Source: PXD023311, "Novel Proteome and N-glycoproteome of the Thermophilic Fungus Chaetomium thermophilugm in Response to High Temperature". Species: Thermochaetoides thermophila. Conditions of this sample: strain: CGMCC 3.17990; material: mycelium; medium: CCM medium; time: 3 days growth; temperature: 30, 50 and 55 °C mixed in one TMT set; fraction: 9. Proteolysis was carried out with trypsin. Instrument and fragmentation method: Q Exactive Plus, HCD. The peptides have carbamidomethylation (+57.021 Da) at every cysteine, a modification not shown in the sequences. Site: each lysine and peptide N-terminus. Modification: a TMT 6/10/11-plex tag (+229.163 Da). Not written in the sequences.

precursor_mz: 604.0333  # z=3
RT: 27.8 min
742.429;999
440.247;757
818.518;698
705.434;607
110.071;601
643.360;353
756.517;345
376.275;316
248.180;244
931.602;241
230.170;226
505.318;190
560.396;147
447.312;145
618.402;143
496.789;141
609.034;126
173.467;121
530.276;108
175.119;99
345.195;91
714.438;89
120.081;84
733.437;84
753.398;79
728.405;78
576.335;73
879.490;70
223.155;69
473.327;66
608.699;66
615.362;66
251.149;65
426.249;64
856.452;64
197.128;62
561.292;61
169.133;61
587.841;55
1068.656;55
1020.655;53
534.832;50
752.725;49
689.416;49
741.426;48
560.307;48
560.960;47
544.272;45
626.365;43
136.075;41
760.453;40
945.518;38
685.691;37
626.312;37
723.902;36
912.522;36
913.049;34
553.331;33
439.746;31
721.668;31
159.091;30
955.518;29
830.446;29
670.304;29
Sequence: N[Deamidated]ANLVHIISLEK
Reliability: 95%
Molecular formula: C76[13C]8H142N18[15N]2O23 | Share of listed intensity explained: 68% | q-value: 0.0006 | Taxon: Chaetomium thermophilum | Order taken from the database: A2-N3
Fragment assignments: 110.071 (imm. H) | 223.155 (internal HI-CO) | 230.170 (intact tag) | 251.149 (internal HI) | 345.195 (b1) | 376.275 (y1) | 440.247 (b6²⁺) | 496.789 (b7²⁺) | 505.318 (y2) | 530.276 (b3) | 534.832 (y7²⁺) | 553.331 (b8²⁺) | 587.841 (b9-H2O²⁺) | 615.362 (a4) | 618.402 (y3) | 643.360 (b4) | 689.416 (y10-NH3²⁺) | 705.434 (y4) | 714.438 (a5) | 742.429 (b5) | 818.518 (y5) | 879.490 (b6) | 931.602 (y6) | 1068.656 (y7)